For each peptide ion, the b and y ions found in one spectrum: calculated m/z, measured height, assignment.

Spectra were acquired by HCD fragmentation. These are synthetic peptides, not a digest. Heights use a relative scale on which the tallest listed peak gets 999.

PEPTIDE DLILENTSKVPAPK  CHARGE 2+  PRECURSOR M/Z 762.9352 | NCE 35
147.113 130 y1+
229.118 939 b2+
244.166 999 y2+
315.203 100 y3+
342.202 639 b3+
412.255 859 y4+
414.253 10 y8++
455.286 80 b4+
511.324 160 y5+
535.796 50 y10++
584.329 60 b5+
592.338 140 y11++
639.419 50 y6+
648.880 60 y12++
698.372 40 b6+
726.451 130 y7+
799.420 40 b7+
827.499 90 y8+
941.541 210 y9+
1014.547 10 b9+
1070.584 200 y10+
1113.615 90 b10+
1183.668 170 y11+
1281.705 30 b12+
1296.752 20 y12+

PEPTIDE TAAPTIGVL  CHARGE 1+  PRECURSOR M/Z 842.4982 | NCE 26
173.092 30 b2+
244.129 30 b3+
341.182 40 b4+
401.276 70 y4+
442.230 130 b5+
555.314 390 b6+
599.376 999 y6+
612.335 210 b7+
670.413 270 y7+
711.404 420 b8+

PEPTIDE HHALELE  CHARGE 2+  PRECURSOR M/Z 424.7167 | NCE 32
148.060 879 y1+
230.127 70 b4++
261.145 270 y2+
275.125 799 b2+
294.648 170 b5++
346.162 360 b3+
351.190 30 b6++
459.246 410 b4+
588.289 999 b5+
701.373 100 b6+

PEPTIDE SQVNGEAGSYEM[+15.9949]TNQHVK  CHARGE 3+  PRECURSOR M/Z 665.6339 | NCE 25
147.113 50 y1+
216.098 919 b2+
246.181 40 y2+
315.166 160 b3+
383.240 30 y3+
429.209 40 b4+
501.737 10 y8++
511.299 10 y4+
583.269 20 y9++
615.273 20 b6+
625.342 30 y5+
626.785 20 y10++
655.296 110 y11++
690.814 180 y12++
726.389 40 y6+
755.336 60 y13++
783.846 320 y14++
840.868 799 y15++
873.425 40 y7+
890.402 999 y16++
1002.467 50 y8+
1165.531 20 y9+
1252.563 20 y10+
1309.584 50 y11+
1380.621 20 y12+

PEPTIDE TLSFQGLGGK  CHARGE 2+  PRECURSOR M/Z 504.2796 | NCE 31
147.113 20 y1+
204.134 20 y2+
215.139 250 b2+
261.156 130 y3+
302.171 40 b3+
353.698 10 y7++
374.240 40 y4+
431.261 190 y5+
559.320 120 y6+
706.388 150 y7+
793.420 999 y8+
906.504 20 y9+

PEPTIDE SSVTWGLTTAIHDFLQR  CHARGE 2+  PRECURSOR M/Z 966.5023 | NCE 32
175.071 60 b2+
175.119 120 y1+
274.140 90 b3+
303.178 70 y2+
375.187 340 b4+
416.262 100 y3+
550.796 50 y9++
561.267 50 b5+
563.330 460 y4+
601.320 60 y10++
618.288 80 b6+
678.357 290 y5+
686.373 200 y12++
731.372 40 b7+
779.412 190 y13++
815.416 539 y6+
829.936 170 y14++
879.470 80 y15++
922.986 40 y16++
928.500 380 y7+
999.537 360 y8+
1100.585 500 y9+
1201.632 799 y10+
1314.716 220 y11+
1369.675 70 b13+
1371.738 999 y12+
1557.817 260 y13+
1658.865 100 y14+

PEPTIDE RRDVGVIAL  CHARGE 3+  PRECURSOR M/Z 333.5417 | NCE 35
132.102 619 y1+
157.108 20 b2++
203.139 120 y2+
214.622 450 b3++
264.156 90 b4++
292.667 999 b5++
313.210 40 b2+
342.201 699 b6++
398.743 290 b7++
428.236 40 b3+
434.262 20 b8++
527.305 30 b4+
584.326 200 b5+
683.395 350 b6+
796.479 30 b7+

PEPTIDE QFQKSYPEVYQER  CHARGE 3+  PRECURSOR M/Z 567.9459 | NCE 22
175.119 30 y1+
276.134 40 b2+
298.145 150 y4++
304.162 50 y2+
347.680 100 y5++
432.220 200 y3+
460.727 999 y7++
504.743 100 b8++
542.259 40 y8++
554.277 70 b9++
595.283 749 y4+
619.320 10 b5+
649.822 90 y10++
694.352 400 y5+
713.852 150 y11++
764.359 90 b12++
782.383 130 b6+
787.386 70 y12++
823.394 170 y6+
920.447 310 y7+
1008.479 40 b8+

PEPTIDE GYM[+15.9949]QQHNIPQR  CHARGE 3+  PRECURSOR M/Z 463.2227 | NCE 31
175.119 190 y1+
200.619 50 y3++
221.092 110 b2+
303.178 40 y2+
368.127 30 b3+
382.712 110 y6++
400.230 999 y3+
446.741 10 y7++
510.770 30 y8++
513.314 150 y4+
584.288 350 y9++
627.357 250 y5+
764.416 210 y6+
892.475 110 y7+

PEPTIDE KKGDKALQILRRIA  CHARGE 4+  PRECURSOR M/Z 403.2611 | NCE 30
129.102 352 b2++
215.126 14 b4++
257.197 14 b2+
279.174 42 b5++
314.692 28 b6++
328.222 14 y8+++
359.240 14 y3+
371.258 70 y6++
394.600 127 y10+++
429.246 141 b4+
432.942 28 y11+++
435.288 478 y7++
451.949 310 y12+++
491.830 999 y8++
494.647 900 y13+++
527.348 929 y9++
557.341 42 b5+
591.396 169 y10++
648.909 56 y11++
677.420 253 y12++